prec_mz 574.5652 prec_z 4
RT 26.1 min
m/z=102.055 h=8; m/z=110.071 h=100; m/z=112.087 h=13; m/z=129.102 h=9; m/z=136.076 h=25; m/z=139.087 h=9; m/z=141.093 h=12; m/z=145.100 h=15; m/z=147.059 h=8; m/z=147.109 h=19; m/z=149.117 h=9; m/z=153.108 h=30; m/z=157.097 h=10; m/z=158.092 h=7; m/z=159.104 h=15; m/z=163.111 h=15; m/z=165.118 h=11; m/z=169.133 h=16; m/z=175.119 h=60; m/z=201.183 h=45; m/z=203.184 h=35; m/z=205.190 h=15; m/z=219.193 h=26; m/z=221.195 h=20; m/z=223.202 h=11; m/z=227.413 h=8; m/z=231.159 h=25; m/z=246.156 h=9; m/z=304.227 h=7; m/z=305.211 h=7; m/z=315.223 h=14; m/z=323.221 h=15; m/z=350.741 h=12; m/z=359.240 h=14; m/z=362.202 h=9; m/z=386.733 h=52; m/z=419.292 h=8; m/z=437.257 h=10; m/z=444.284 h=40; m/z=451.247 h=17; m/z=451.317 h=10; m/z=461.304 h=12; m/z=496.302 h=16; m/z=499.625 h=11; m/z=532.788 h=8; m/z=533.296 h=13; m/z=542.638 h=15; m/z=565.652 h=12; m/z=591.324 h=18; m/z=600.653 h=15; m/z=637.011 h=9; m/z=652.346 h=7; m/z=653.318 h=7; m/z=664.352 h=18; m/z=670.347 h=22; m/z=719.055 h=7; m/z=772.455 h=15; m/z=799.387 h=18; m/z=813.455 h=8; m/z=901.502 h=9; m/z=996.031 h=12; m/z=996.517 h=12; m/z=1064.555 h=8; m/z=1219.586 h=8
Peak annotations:
* 175.119 = y1 +R
* 246.156 = y2 +A
* 359.240 = y3 +L
* 496.302 = y4 +H
* 670.347 = y5 +C(pam)
* 799.387 = y6 +E
* 231.159 = b1++ +(itraq8)-R
* 772.455 = b4 +PVD
* 386.733 = b4++
* 901.502 = b5 +E
* 1064.555 = b6 +Y
* 532.788 = b6++
* 499.625 = b7+++ +K(itraq8)
* 813.455 = b8++ +E
* 542.638 = b8+++
* 600.653 = b9+++ +C(pam)
* 158.092 = y1-NH3
* 653.318 = y5-NH3
* 102.055 = imm. E
* 110.071 = imm. H
* 112.087 = imm. R-NH3
* 136.076 = imm. Y
* 305.211 = whole tag
Top candidate: (itraq8)-RPVDEYK(itraq8)EC(pam)HLAR 90%
Molecular formula: C86[13C]14H163N29[15N]2O28S
Calculated mass: 2294.2415 Da
Explained intensity: 44%
Bonds covered: 10 of 12
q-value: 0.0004

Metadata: Species: Capra hircus. Experimental condition: strain: Anhui white goat; material: ovary; itraq mix: prepubertal and pubertal ovaries. Proteins were subjected to digestion with trypsin. Source instrument: Q Exactive HF.